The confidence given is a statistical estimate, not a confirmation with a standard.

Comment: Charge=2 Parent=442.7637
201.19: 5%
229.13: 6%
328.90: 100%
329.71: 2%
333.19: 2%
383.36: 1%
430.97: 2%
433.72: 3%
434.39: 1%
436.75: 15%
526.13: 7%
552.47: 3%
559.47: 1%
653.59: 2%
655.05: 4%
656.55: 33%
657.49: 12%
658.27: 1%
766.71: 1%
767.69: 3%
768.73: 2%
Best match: DIPLITGR
How sure: 0.95
Intensity explained: 80% | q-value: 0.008 | Neutral mass: 883.513 Da
Labelled peaks: a2 at 201.19; b2 at 229.13; y6²⁺ at 328.90; y3 at 333.19; precursor-H2O²⁺ at 433.72; b5 at 552.47; b6 at 653.59; y6 at 656.55; y6 M+1 at 657.49

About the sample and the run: Organism of origin: Selaginella moellendorffii. Recorded for this sample: run type: fraction series; material: green tissue; extract: native protein extract, size exclusion chromatography; fraction: SEC fraction 03. Proteolysis: trypsin. Run on Orbitrap Fusion Lumos. Fragments were measured at unit resolution, so match them within 0.5 m/z.